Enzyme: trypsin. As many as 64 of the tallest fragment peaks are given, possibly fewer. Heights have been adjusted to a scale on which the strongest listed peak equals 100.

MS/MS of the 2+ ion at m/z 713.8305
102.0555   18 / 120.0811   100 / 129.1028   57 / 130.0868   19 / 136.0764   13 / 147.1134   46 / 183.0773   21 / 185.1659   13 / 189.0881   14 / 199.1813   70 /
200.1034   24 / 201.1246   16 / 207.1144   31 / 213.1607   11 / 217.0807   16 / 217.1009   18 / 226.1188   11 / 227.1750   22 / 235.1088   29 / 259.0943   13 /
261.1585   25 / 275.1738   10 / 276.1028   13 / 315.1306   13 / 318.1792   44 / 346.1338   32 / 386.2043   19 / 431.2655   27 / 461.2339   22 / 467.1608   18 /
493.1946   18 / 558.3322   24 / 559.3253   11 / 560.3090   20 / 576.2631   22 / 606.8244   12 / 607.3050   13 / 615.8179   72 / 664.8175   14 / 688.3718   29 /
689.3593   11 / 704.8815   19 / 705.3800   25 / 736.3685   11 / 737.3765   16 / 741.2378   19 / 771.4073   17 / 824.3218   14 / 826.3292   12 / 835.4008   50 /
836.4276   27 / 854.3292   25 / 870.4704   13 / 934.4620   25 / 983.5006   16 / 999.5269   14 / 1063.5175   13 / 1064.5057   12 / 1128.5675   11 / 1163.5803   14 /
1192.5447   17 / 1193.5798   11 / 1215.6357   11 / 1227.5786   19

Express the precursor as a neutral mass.
A neutral mass of 1425.646 Da follows from (m/z − 1.00728) × 2.

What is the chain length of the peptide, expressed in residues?
12 residues.

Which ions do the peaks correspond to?
y1 147.1134, y2 261.1585, y3 318.1792, y4 431.2655, y5 560.3090, y6 688.3718, y7 835.4008, y8 934.4620, y9 1063.5175, y10 1192.5447, b2 235.1088, b4 493.1946, y1-H2O 129.1028, y1-NH3 130.0868, y7-CH4SO 771.4073, y8-CH4SO 870.4704, b2-H2O 217.1009, b3-H2O 346.1338, a2 207.1144, imm(E) 102.0555, imm(F) 120.0811

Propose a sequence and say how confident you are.
FSEEVM[Oxidation]QEIGNK
Reliability: 99%

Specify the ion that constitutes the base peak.
The m/z 120.0811 peak is imm(F), meaning the immonium ion of phenylalanine.

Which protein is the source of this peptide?
Mitochondrial translation factor 2 (MTF2, P10849), residues 193 to 204.

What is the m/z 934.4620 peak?
Peak at m/z 934.4620, assigned y8: the last 8 residues (VMQEIGNK), charge 1+.

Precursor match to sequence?
We calculate m/z 713.8296, so the error is +1.3 ppm.